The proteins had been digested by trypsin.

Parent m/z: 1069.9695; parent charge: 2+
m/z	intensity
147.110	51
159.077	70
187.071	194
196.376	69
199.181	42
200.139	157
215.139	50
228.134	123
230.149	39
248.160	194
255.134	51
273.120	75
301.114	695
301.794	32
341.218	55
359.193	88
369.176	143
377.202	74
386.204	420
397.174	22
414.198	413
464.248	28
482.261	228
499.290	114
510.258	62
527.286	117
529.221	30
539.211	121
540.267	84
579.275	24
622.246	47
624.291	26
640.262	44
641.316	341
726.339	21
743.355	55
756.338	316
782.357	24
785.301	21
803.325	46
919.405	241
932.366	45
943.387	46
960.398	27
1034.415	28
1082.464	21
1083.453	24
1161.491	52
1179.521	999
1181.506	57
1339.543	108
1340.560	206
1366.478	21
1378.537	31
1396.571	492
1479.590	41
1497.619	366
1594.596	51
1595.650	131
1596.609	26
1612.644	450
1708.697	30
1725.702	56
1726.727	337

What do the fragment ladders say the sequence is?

A precursor at m/z 1069.9695 with charge 2+ means a neutral mass of 2137.924 Da.

The y series is read from the C-terminus and starts from water plus a proton (19.018):
y1 147.110: +128.092 = K
y2 248.160: +101.050 = T
y3 377.202: +129.042 = E
y4 540.267: +163.065 = Y
y5 641.316: +101.049 = T
y6 756.338: +115.022 = D
y7 919.405: +163.067 = Y
y8 1082.464: +163.059 = Y
y9 1179.521: +97.057 = P
y10 1339.543: +160.022 = C(+57.02)
y11 1396.571: +57.028 = G
y12 1497.619: +101.048 = T
y13 1612.644: +115.025 = D
Step from the final y ion to the whole peptide (MH+): 526.29 = a stretch of undetermined residues

b series, read from the N-terminus, beginning at a proton (1.007):
b(n) 187.071: +186.064 = tentatively W, or A + D, or E + G, order unknown
b(n) 301.114: +114.043 = N
b(n) 414.198: +113.084 = L/I
b(n) 527.286: +113.088 = L/I
b(n) 743.355: +216.069 = tentatively D + T, or E + S, order unknown
b(n) 960.398: +217.043 = tentatively C(+57.02) + G, order unknown

The steps fix {186.064}NLLDTGC[+57.0215]PYYDTYETK, where a mass stands for residues that they leave open. Read L as L or I.

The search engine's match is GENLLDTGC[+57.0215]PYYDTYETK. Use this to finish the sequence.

- GE: calculated 186.064, observed 186.064
Its calculated mass is 2137.915 Da, and the precursor gives 2137.924.

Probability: 0.99
Peak annotations: y1 at 147.11, a2 at 159.08, b2 at 187.07, int. NL-CO at 200.14, int. NL at 228.13, y2-H2O at 230.15, y2 at 248.16, a3 at 273.12, b3 at 301.11, int. NLL at 341.22, y3-H2O at 359.19, y3 at 377.20, a4 at 386.20, b4-NH3 at 397.17, b4 at 414.20, a5 at 499.29, b5-NH3 at 510.26, b5 at 527.29, int. PYYD at 539.21, y4 at 540.27, b6-H2O at 624.29, int. PYYDT at 640.26, y5 at 641.32, b7 at 743.36, y6 at 756.34, int. PYYDTY at 803.33, y7 at 919.41, b9-NH3 at 943.39, b9 at 960.40, y8 at 1082.46, y9 at 1179.52, y10 at 1339.54, y11 at 1396.57, y12 at 1497.62, y13 at 1612.64, y14-NH3 at 1708.70